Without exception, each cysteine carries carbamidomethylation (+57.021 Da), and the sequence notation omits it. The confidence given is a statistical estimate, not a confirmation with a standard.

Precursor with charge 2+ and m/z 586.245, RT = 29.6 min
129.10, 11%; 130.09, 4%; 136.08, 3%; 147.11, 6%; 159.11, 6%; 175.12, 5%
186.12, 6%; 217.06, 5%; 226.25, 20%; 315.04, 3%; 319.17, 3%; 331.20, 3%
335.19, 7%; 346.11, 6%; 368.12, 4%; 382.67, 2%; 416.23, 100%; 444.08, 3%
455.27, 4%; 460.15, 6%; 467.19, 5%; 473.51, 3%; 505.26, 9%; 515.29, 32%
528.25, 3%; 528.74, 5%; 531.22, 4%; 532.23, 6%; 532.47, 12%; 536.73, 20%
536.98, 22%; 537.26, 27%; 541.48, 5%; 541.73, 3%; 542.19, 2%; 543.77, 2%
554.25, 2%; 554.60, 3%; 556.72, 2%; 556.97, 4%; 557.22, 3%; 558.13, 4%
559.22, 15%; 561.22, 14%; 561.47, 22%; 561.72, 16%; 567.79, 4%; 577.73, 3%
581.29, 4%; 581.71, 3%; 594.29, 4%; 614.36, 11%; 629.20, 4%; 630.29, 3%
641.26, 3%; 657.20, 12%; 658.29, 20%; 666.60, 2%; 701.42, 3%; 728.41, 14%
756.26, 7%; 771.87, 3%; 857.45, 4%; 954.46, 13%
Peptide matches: {"M[Oxidation]S[Phospho]ENVVPSGR": "99%"}
PTMs: oxidation on M1 and phosphorylation on S2 | Chemical formula: C43H75N14O20PS | Matched intensity: 50% | Observed mass: 1170.475 Da
Peak assignments: 175.12 = y(1)+, 217.06 = b(2)-H3PO4+, 315.04 = b(2)+, 319.17 = y(3)+, 346.11 = b(3)-H3PO4+, 416.23 = y(4)+, 444.08 = b(3)+, 460.15 = b(4)-H3PO4+, 515.29 = y(5)+, 537.26 = precursor-H3PO4++, 554.25 = precursor-CH4SO++, 558.13 = b(4)+, 559.22 = b(5)-H3PO4+, 577.73 = precursor-NH3++, 614.36 = y(6)+, 629.20 = a(5)+, 657.20 = b(5)+, 658.29 = b(6)-H3PO4+, 728.41 = y(7)+, 756.26 = b(6)+, 857.45 = y(8)+

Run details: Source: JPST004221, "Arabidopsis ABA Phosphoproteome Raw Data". Derived from Arabidopsis thaliana. Conditions of this sample: strain: Col-0; genotype: wild type; material: shoot; treatment: abscisic acid (ABA); dose: 50 µM; time: 90 min; extract: phosphopeptide enrichment (HAMMOC). The protein sample was treated with trypsin for digestion. Fragmentation: HCD; instrument: Q Exactive.